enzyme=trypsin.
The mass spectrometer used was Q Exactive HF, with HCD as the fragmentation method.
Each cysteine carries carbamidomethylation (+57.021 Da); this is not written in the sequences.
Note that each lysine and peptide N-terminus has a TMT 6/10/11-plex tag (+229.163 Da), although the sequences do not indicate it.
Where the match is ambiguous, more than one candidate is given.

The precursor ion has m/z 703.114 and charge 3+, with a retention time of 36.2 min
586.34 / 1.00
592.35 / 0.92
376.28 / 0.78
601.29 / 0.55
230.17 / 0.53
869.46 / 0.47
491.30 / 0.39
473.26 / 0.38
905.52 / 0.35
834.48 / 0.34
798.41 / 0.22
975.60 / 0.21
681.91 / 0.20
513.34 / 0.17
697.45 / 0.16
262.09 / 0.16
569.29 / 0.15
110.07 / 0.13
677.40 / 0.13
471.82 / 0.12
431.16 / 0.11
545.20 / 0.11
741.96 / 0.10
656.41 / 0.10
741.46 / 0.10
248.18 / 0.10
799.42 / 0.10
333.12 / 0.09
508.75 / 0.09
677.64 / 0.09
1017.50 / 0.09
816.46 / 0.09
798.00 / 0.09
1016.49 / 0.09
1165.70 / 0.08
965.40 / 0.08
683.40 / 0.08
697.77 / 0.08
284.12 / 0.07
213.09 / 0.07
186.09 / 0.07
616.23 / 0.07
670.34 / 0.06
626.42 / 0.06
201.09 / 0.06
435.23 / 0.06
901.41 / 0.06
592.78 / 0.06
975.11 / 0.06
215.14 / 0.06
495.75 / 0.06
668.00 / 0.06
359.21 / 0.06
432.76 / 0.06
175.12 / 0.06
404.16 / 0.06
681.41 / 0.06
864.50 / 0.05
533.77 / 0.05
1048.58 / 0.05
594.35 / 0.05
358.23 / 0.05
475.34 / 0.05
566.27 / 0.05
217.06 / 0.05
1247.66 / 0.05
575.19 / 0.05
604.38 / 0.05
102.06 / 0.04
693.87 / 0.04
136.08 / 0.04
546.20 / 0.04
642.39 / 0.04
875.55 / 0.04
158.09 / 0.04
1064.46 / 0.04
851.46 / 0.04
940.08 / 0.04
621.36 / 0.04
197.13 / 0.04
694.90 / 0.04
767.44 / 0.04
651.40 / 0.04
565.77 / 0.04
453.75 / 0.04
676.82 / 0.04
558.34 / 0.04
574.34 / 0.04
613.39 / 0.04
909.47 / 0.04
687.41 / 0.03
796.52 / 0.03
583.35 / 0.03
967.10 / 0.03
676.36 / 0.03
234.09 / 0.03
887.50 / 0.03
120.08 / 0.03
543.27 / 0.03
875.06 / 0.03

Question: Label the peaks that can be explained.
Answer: 102.06 is imm. E, 110.07 is imm. H, 230.17 is cleaved tag, 359.21 is b1, 376.28 is y1, 471.82 is b4^2, 513.34 is y2, 574.34 is y9-18^2, 583.35 is y9^2, 604.38 is b7-17^2, 626.42 is y3, 656.41 is b8^2, 697.45 is y4, 741.46 is b10^2, 741.96 is b10^2 M+1, 796.52 is y5, 798.00 is b11^2, 875.06 is y12^2, 1165.70 is y9

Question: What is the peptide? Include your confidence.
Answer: ELLKPNASVALHK (prob. 99%)

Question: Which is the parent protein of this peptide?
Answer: 26S proteasome regulatory subunit 6B (Psmc4, Q63570), residues 122 to 134.

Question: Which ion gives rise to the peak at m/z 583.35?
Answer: At m/z 583.35: y9^2, corresponding to the last 9 residues (PNASVALHK), charge 2+.